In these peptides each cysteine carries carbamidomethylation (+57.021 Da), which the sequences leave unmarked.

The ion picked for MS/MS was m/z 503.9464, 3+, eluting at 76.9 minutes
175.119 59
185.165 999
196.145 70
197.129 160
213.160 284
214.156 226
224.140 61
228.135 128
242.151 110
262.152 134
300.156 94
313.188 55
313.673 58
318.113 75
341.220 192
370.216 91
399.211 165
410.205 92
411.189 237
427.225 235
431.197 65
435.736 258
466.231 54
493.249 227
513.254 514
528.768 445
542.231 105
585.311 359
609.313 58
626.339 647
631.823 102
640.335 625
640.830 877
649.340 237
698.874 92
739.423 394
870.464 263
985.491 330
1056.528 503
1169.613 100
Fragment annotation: y(1) 175.119; y(2) 262.152; y(3) 399.211; y(4) 513.254; y(5) 626.339; y(5)++ 313.673; y(6) 739.423; y(6)++ 370.216; y(7) 870.464; y(7)++ 435.736; y(8) 985.491; y(8)++ 493.249; y(9) 1056.528; y(9)++ 528.768; y(10) 1169.613; y(10)++ 585.311; y(11)++ 649.340; y(12)++ 698.874; b(2) 213.160; b(3) 341.220; y(5)-NH3 609.313; y(7)-NH3++ 427.225; y(11)-H2O++ 640.335; y(11)-NH3++ 640.830; a(2) 185.165; int QL-CO 214.156; int VQ 228.135; int QL 242.151; int LAD 300.156; int QLA 313.188; int ADM 318.113; int LADM 431.197
Best match: LVQLADMLLNHSR
Estimated confidence: high, 99%
Not ruled out: none
Elemental formula: C65H112N20O19S
Theoretical neutral mass: 1508.8133 Da
Precursor mass error: +2.7 ppm
Measured neutral mass: 1508.817 Da
Residues whose order the peaks leave open: none

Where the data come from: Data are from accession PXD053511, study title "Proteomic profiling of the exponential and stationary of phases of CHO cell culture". Organism of origin: Cricetulus griseus. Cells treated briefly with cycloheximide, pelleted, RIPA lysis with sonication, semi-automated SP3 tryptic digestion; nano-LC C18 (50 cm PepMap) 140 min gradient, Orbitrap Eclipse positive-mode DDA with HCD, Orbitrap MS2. Sample conditions: strain: CHO-K1GS (non-antibody producing); material: cell pellet; medium: CD FortiCHO with 4 mM L-glutamine; treatment: cycloheximide before harvest; dose: 100 µg/ml for 5 min; time: 96 h (exponential phase). Proteins were cut into peptides with trypsin. Run on Orbitrap Eclipse, fragmented with HCD.